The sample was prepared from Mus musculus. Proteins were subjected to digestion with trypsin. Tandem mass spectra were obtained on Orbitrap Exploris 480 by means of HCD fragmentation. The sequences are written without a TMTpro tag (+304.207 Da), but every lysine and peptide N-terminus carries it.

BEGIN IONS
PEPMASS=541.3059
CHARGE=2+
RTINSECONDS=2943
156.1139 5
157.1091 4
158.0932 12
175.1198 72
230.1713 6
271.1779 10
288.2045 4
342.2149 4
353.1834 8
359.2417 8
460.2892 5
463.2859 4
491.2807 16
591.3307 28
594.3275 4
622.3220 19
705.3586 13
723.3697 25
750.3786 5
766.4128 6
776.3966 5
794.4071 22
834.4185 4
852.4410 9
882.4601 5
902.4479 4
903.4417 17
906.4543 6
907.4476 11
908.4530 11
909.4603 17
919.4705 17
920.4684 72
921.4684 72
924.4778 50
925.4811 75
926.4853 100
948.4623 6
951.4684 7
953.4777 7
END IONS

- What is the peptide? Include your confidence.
  GEMTALR
How sure: secure, 99%
Alternatives: none in contention

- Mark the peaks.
  157.1091 is y1-H2O, 158.0932 is y1-NH3, 175.1198 is y1, 271.1779 is y2-NH3, 288.2045 is y2, 342.2149 is y3-NH3, 359.2417 is y3, 460.2892 is y4, 463.2859 is a2, 491.2807 is b2, 591.3307 is y5, 594.3275 is a3, 622.3220 is b3, 705.3586 is b4-H2O, 723.3697 is b4, 766.4128 is a5, 776.3966 is b5-H2O, 794.4071 is b5

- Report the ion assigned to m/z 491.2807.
  The ion b2 accounts for m/z 491.2807: the first 2 residues (GE), charge 1+.